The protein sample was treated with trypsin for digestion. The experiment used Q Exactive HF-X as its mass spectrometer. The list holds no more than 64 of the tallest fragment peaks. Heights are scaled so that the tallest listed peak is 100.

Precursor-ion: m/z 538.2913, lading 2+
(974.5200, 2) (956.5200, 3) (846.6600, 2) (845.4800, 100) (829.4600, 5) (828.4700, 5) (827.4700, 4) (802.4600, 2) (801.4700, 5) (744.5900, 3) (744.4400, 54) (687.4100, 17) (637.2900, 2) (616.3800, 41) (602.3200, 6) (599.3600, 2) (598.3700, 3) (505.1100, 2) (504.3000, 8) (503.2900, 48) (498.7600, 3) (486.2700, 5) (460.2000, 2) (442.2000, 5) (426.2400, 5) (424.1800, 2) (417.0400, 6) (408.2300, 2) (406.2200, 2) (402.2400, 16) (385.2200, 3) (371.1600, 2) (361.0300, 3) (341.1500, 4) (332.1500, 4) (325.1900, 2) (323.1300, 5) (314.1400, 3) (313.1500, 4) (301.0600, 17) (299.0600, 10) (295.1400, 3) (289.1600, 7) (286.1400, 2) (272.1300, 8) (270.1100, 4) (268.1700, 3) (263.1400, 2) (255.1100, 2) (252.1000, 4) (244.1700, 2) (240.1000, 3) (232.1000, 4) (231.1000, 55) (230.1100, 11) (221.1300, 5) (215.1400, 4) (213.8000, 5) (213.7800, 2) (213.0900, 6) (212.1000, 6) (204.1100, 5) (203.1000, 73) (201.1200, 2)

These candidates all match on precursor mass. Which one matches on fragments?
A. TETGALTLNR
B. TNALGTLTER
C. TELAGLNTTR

The answer is A, TETGALTLNR.

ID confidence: 0.99
Peak annotations: 203.1000 a2+, 212.1000 internal-TGA-H2O, 230.1100 internal-TGA, 231.1000 b2+, 272.1300 y2-NH3+, 289.1600 y2+, 385.2200 y3-NH3+, 402.2400 y3+, 460.2000 b5+, 486.2700 y4-NH3+, 503.2900 y4+, 598.3700 y5-H2O+, 616.3800 y5+, 687.4100 y6+, 744.4400 y7+, 827.4700 y8-H2O+, 845.4800 y8+, 956.5200 y9-H2O+, 974.5200 y9+